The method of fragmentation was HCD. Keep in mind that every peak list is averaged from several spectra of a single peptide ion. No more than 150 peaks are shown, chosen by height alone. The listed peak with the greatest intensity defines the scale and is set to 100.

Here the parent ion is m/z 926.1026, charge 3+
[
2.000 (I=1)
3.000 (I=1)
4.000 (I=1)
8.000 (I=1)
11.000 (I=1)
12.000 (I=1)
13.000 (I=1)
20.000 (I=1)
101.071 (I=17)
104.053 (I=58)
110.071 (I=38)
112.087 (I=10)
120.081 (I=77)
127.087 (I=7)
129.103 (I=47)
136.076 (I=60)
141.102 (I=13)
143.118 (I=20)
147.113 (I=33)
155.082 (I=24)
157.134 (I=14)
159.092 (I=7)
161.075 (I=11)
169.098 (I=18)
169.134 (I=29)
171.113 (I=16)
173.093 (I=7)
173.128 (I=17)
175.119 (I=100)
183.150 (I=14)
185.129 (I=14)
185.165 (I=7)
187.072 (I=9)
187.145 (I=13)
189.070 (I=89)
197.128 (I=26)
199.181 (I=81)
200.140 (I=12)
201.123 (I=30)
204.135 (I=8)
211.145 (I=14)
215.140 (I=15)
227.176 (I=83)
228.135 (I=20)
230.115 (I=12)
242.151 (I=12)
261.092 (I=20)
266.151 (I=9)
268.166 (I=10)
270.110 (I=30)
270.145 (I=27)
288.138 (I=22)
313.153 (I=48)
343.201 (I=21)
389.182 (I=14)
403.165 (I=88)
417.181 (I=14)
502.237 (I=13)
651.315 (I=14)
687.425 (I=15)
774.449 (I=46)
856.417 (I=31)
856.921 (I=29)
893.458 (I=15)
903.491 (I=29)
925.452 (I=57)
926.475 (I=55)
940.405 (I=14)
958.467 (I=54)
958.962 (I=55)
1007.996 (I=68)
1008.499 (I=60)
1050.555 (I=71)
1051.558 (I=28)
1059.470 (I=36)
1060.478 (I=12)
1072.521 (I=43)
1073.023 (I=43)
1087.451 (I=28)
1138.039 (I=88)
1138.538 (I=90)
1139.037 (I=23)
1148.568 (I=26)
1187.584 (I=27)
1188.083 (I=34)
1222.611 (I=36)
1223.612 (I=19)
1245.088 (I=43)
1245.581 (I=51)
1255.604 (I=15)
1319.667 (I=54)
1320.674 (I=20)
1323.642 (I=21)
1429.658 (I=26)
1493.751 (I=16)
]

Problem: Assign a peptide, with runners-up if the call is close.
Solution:
* MGVDVMEVGFPVSSPGDFESVQTIAR + a sodium ion in place of a proton (+21.982 Da) (site open) (almost certain)

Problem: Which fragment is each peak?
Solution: 175.12 y1 +R, 687.43 y6, 774.45 y7 +S, 903.49 y8 +E, 1050.56 y9 +F, 1222.61 y11 +GD, 1319.67 y12 +P, 1072.52 y20^2, 1138.04 y21^2 +M, 1187.58 y22^2 +V, 1245.09 y23^2 +D, 189.07 b2 +MG, 288.14 b3 +V, 403.17 b4 +D, 502.24 b5 +V, 1087.45 b10, 1148.57 y10-17, 161.08 a2, 1059.47 a10, 127.09 internal-PG-28, 155.08 internal-PG, 157.13 internal-IA-28, 169.13 internal-PV-28, 185.13 internal-IA, 187.15 internal-TI-28, 197.13 internal-PV, 200.14 internal-VQ-28, 215.14 internal-TI, 228.14 internal-VQ, 230.12 internal-QT, 270.11 internal-PGD, 343.20 internal-QTI, 417.18 internal-PGDF, 101.07 Q immonium, 104.05 M immonium, 112.09 R-17 immonium, 120.08 F immonium, 1051.56 y9 isotope, 1060.48 a10 isotope, 1073.02 y20^2 isotope, 1138.54 y21^2 isotope, 1139.04 y21^2 2nd isotope, 1188.08 y22^2 isotope, 1223.61 y11 isotope, 1245.58 y23^2 isotope, 1320.67 y12 isotope

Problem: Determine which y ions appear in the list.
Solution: y1, y6, y7, y8, y9, y11, y12, y20, y21, y22 and y23.

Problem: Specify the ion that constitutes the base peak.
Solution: The ion y1 gives the peak at m/z 175.119; it corresponds to the last residue (R), charge 1+.

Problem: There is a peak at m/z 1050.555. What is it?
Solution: m/z 1050.555 represents y9, namely the last 9 residues (FESVQTIAR), charge 1+.

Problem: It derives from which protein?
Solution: 2-isopropylmalate synthase (leuA, P09151), residues 38 to 63.